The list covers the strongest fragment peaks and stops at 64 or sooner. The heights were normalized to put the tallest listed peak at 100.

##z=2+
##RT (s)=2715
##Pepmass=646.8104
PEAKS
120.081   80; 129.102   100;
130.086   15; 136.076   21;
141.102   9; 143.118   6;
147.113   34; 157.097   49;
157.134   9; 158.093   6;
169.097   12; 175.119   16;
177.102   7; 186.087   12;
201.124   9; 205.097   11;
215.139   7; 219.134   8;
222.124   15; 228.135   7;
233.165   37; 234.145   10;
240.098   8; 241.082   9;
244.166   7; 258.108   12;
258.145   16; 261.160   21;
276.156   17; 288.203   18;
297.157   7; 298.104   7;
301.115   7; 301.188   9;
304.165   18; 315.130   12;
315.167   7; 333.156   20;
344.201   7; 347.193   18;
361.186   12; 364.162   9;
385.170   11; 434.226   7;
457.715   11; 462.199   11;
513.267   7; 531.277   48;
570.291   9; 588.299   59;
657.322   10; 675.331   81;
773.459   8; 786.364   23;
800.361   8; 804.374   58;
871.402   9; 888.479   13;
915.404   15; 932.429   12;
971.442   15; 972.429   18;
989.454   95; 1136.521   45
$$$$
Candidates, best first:
1. [+43.0058]-LFGQESGPSAEK: confident, 99%
Calculated mass: 1291.6044 Da; Error: +1.4 ppm; Matched intensity: 76%; From protein: FUN14 domain-containing protein 2 (FUNDC2, Q9BWH2); Residues: 69-80; Species: Homo sapiens
Interpreted peaks: 120.081 (imm(F)), 129.102 (a1), 130.086 (y1-NH3), 147.113 (y1), 157.097 (b1), 158.093 (internal GQ-CO), 177.102 (internal FG-CO), 186.087 (internal GQ), 205.097 (internal FG), 240.098 (internal QE-H2O), 258.108 (internal QE), 258.145 (y2-H2O), 276.156 (y2), 304.165 (b2), 315.130 (internal GQE), 333.156 (internal FGQ), 347.193 (y3), 361.186 (b3), 385.170 (internal PSAE), 434.226 (y4), 457.715 (y9-H2O++), 462.199 (internal FGQE), 513.267 (y5-H2O), 531.277 (y5), 570.291 (y6-H2O), 588.299 (y6), 657.322 (y7-H2O), 675.331 (y7), 786.364 (y8-H2O), 804.374 (y8), 915.404 (y9-NH3), 932.429 (y9), 971.442 (y10-H2O), 972.429 (y10-NH3), 989.454 (y10), 1136.521 (y11)

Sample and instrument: The sample under study is from Homo sapiens. Recorded for this sample: clinical group: histologically normal; time: adult; material: monocytes; extract: basic reversed-phase peptide fractionation; method: basic reversed-phase fractionation, LTQ Orbitrap Elite; fraction: 16. Enzymatic digestion was performed using trypsin. Dissociation method: HCD.